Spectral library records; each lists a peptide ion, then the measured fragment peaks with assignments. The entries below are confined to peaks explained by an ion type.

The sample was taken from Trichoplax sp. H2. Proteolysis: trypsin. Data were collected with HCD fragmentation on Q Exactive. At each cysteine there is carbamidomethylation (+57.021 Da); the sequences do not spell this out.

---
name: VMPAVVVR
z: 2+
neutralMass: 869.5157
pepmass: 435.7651
peak_list:
  70.066: 999  # Imm-P
  72.081: 764  # Imm-V
  104.053: 62  # Imm-M
  157.109: 39  # y1-H2O
  158.092: 46  # y1-NH3
  175.119: 569  # y1
  203.121: 682  # a2
  231.116: 74  # b2
  268.163: 40  # PAV internal
  320.710: 743  # y6++
  367.233: 57  # PAVV internal
  373.255: 136  # y3
  472.323: 312  # y4
  543.360: 230  # y5
  640.411: 215  # y6
Probability: 0.99

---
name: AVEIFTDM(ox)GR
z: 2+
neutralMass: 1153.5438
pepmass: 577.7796
peak_list:
  84.045: 210  # Imm-E-H2O
  86.097: 948  # Imm-L/I
  88.040: 32  # Imm-D
  102.055: 142  # Imm-E
  120.081: 627  # Imm-F
  143.118: 999  # a2
  171.113: 730  # b2
  175.119: 225  # y1
  205.064: 148  # M(ox)G internal
  217.081: 32  # TD internal
  300.155: 283  # b3
  315.175: 33  # y3-CH4SO
  430.206: 40  # y4-CH4SO
  494.200: 53  # y4
  595.248: 51  # y5
  678.322: 173  # y6-CH4SO
  742.316: 182  # y6
  855.397: 52  # y7
  920.447: 37  # y8-CH4SO
Probability: 0.99